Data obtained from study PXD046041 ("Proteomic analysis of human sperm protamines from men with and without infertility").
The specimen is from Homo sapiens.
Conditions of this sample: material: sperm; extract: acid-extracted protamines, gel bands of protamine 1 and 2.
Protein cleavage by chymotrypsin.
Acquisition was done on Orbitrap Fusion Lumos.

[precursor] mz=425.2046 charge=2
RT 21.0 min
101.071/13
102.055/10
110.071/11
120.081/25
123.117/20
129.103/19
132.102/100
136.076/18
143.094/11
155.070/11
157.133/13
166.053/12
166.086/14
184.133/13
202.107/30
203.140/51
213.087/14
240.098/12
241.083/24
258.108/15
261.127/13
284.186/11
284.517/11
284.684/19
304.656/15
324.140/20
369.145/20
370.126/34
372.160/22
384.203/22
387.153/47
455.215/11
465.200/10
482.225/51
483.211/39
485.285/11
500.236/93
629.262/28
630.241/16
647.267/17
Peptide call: QEELM[Oxidation]AL - very strong, 99%
Cleavages seen: 5 of 6 | Organism: Homo sapiens | Neutral mass: 848.395 Da
Labelled peaks: 132.102: y(1); 500.236: b(4); 203.140: y(2); 482.225: b(4)-H2O; 387.153: b(3); 483.211: b(4)-NH3; 370.126: b(3)-NH3; 629.262: b(5)-H2O; 241.083: b(2)-NH3; 369.145: b(3)-H2O; 647.267: b(5); 630.241: b(5)-NH3; 258.108: b(2); 101.071: a(1); 261.127: int(LM[Oxidation]); 240.098: b(2)-H2O; 102.055: E immonium